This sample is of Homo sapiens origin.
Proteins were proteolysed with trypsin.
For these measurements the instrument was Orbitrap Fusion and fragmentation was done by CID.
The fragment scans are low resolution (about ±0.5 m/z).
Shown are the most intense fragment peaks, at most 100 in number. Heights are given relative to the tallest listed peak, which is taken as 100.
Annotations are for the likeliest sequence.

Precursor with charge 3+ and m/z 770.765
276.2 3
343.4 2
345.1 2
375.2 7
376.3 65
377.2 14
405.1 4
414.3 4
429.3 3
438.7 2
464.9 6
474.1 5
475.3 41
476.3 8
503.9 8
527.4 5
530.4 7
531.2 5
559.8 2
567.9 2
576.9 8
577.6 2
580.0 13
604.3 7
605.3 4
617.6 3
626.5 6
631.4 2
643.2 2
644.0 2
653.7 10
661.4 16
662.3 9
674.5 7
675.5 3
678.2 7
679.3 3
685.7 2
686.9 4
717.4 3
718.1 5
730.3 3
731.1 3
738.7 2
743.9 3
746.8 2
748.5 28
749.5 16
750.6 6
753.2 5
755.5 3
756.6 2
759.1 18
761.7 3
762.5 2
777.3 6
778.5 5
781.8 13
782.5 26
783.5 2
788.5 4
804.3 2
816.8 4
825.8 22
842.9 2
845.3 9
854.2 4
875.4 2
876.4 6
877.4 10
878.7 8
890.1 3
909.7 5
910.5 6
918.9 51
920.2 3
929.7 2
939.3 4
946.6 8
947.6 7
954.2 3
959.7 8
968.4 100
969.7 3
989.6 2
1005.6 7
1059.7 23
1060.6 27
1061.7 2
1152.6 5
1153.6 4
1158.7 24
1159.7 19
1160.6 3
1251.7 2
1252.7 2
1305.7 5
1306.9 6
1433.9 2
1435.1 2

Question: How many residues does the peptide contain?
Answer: The peptide is 17 residues long.

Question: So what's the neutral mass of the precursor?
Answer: In daltons, 2309.273, from (m/z − 1.00728) × 3.

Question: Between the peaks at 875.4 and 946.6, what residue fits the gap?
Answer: The difference is 71.2, which corresponds to alanine (A), residue mass 71.0.

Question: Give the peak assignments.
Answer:
- 376.3: y1+ +K[TMT6plex]
- 475.3: y2+ +V
- 604.3: y3+ +E
- 661.4: y4+ +G
- 748.5: y5+ +S
- 877.4: y6+ +E
- 1005.6: y7+ +Q
- 1152.6: y8+ +M[Oxidation]
- 576.9: y8++
- 1251.7: y9+ +V
- 626.5: y9++
- 414.3: b2+ +[TMT6plex]-LA
- 527.4: b3+ +L
- 674.5: b4+ +F
- 788.5: b5+ +N
- 875.4: b6+ +S
- 946.6: b7+ +A
- 1059.7: b8+ +I
- 530.4: b8++
- 1158.7: b9+ +V
- 580.0: b9++
- 1305.7: b10+ +M[Oxidation]
- 653.7: b10++
- 717.4: b11++ +Q
- 781.8: b12++ +E
- 825.8: b13++ +S
- 918.9: b15++ +GE
- 968.4: b16++ +V
- 377.2: y1+ isotope
- 476.3: y2+ isotope
- 662.3: y4+ isotope
- 675.5: b4+ isotope
- 749.5: y5+ isotope
- 1153.6: y8+ isotope
- 1159.7: b9+ isotope
- 1252.7: y9+ isotope

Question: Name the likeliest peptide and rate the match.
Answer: [TMT6plex]-LALFNSAIVM[Oxidation]QESGEVK[TMT6plex] (0.99)

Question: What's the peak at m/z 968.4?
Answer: m/z 968.4 corresponds to b16++, i.e. the first 16 residues (LALFNSAIVMQESGEV), charge 2+.

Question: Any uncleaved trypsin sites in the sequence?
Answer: Zero.

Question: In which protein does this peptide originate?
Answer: Protein O-mannosyl-transferase TMTC3 (TMTC3, Q6ZXV5), residues 633 to 649.